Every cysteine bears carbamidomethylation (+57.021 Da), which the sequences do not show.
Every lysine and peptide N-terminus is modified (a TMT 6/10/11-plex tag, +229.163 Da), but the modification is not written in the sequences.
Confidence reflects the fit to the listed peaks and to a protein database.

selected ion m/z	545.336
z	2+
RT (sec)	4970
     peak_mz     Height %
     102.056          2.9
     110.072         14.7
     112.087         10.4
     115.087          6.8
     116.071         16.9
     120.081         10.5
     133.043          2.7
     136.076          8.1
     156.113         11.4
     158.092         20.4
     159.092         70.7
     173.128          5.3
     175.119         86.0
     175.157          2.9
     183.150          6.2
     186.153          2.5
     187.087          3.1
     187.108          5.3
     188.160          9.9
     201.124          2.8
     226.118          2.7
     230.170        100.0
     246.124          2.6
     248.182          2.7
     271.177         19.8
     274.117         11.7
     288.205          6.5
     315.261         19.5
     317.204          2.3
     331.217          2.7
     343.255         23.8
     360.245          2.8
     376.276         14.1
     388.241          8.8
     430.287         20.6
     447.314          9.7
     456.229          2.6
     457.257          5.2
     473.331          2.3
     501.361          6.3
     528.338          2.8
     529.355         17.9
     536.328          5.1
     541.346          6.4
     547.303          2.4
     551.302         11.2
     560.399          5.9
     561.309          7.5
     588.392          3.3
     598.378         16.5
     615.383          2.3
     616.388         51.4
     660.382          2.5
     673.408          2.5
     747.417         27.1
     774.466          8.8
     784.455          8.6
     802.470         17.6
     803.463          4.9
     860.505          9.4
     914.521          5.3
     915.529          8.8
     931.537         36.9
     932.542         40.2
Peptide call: ISVSWLR
How sure: 0.99
Mods: only the fixed ones; Formula: C48[13C]4H85N12[15N]O12; Share of listed intensity explained: 64%; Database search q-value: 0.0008; Protein's organism: Felis catus; Measured neutral mass: 1088.657 Da; Order not fixed by the main ion series: none
Peaks accounted for: 112.087 (immonium R-NH3); 158.092 (y1-NH3); 159.092 (immonium W); 175.119 (y1); 187.108 (int(SV)); 230.170 (tag ion); 246.124 (int(SW-CO)); 271.177 (y2-NH3); 274.117 (int(SW)); 288.205 (y2); 315.261 (a1); 343.255 (b1); 430.287 (b2); 457.257 (y3-NH3); 501.361 (a3); 529.355 (b3); 536.328 (prec-H2O^2+); 588.392 (a4); 598.378 (b4-H2O); 616.388 (b4); 660.382 (y5); 747.417 (y6); 784.455 (b5-H2O); 802.470 (b5)

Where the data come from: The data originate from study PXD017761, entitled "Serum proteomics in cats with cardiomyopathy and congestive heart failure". Sample: Felis catus. Recorded for this sample: material: serum. Proteins were digested with trypsin. Instrument for these spectra: Q Exactive.